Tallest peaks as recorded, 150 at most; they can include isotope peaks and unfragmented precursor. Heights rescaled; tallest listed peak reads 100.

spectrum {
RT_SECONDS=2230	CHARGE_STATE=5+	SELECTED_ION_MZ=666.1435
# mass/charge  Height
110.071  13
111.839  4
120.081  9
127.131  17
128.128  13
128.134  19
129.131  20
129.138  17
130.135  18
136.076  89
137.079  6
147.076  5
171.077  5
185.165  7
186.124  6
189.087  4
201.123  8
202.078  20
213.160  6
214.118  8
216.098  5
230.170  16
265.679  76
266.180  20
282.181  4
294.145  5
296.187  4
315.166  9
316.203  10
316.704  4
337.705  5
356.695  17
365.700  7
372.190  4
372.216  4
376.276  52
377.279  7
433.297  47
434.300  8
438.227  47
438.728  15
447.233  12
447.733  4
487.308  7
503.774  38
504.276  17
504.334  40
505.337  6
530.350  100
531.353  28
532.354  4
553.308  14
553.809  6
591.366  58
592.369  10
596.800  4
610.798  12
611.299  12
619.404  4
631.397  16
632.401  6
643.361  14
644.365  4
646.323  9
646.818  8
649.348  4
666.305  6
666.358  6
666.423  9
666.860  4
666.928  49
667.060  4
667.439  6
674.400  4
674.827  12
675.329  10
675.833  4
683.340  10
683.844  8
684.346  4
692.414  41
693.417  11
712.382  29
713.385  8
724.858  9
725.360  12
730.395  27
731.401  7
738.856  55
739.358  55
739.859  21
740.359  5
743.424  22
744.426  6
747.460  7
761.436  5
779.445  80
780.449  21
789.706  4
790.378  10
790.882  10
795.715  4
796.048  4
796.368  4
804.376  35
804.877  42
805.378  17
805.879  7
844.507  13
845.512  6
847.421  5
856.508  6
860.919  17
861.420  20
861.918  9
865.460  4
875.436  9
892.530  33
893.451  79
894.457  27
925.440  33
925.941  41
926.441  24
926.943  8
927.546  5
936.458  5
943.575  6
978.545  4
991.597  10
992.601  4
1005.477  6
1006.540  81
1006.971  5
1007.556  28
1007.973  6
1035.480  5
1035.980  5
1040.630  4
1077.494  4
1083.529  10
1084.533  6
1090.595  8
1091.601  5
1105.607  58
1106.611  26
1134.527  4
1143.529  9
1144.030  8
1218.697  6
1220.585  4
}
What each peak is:
mz,ion
376.276,y1
433.297,y2
530.350,y3
265.679,y3 2+
631.397,y4
316.203,y4 2+
844.507,y7
943.575,y8
893.451,y24 3+
649.348,b4
936.458,b7
1083.529,b8
1220.585,b9
610.798,b9 2+
646.323,b10 2+
674.827,b11 2+
738.856,b12 2+
804.376,b13 2+
860.919,b14 2+
925.440,b15 2+
1006.971,b16 2+
1035.480,b17 2+
186.124,internal-NV-CO
201.123,internal-VT
214.118,internal-NV
216.098,internal-TN
315.166,internal-TNV
372.190,internal-GTNV
110.071,imm. H
120.081,imm. F
136.076,imm. Y
230.170,whole tag
127.131,reporter ion
128.128,reporter ion
128.134,reporter ion
129.131,reporter ion
129.138,reporter ion
130.135,reporter ion
137.079,imm. Y isotope
266.180,y3 2+ isotope
316.704,y4 2+ isotope
377.279,y1 isotope
434.300,y2 isotope
531.353,y3 isotope
532.354,y3 2nd isotope
611.299,b9 2+ isotope
632.401,y4 isotope
675.329,b11 2+ isotope
675.833,b11 2+ 2nd isotope
739.358,b12 2+ isotope
739.859,b12 2+ 2nd isotope
740.359,b12 2+ 3rd isotope
804.877,b13 2+ isotope
805.378,b13 2+ 2nd isotope
805.879,b13 2+ 3rd isotope
845.512,y7 isotope
861.420,b14 2+ isotope
861.918,b14 2+ 2nd isotope
925.941,b15 2+ isotope
926.441,b15 2+ 2nd isotope
926.943,b15 2+ 3rd isotope
1035.980,b17 2+ isotope
1084.533,b8 isotope
Top candidate: [+229.1629]-FTGNEGTFHAGQMIEYGTNVVGGVTPGK[+229.1629]
Est. probability: 0.99
Molecular formula: C142[13C]8H230N36[15N]2O45S
Precursor mass error: +0.1 ppm
Matched intensity: 51%
Bond coverage: 18 of 27
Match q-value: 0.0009
From protein: Succinate--CoA ligase [ADP-forming] subunit alpha (sucD, A0A1Z3W3T2)
Position in protein: 16-43
Cleavage: one end was not made by the enzyme
Residues the ladder does not order: F1-N4, E5-T7, T18-V20, G22-V24

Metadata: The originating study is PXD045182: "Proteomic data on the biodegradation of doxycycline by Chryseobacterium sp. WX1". The sample under study is from Chryseobacterium sp. P567. Conditions of this sample: strain: WX1; material: cells; time: 24 h; medium: doxycycline degradation medium. The proteins underwent trypsin digestion. How were the spectra acquired? On Orbitrap Exploris 480, using HCD.